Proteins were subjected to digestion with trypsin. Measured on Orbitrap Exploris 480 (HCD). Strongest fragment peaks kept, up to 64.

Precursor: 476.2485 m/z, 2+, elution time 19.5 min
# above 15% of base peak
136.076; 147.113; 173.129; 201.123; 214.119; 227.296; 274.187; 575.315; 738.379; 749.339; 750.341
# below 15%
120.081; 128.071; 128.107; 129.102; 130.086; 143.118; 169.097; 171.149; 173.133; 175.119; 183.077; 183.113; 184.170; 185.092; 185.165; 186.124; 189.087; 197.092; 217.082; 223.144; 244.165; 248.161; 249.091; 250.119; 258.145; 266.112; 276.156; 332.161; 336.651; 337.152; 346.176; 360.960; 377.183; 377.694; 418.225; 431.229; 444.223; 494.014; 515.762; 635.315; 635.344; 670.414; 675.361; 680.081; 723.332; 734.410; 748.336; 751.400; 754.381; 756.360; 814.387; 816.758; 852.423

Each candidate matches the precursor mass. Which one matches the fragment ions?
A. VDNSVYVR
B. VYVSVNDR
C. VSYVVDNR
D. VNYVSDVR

D (VNYVSDVR). How many b and y ions does each candidate match? 3 for A, 2 for B, 2 for C and 7 for D.

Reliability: 98%
Marked peaks:
y1	175.119
y2	274.187
y5	575.315
y6	738.379
y7	852.423
b2	214.119
b3	377.183
b2-NH3	197.092
a2	186.124
imm(Y)	136.076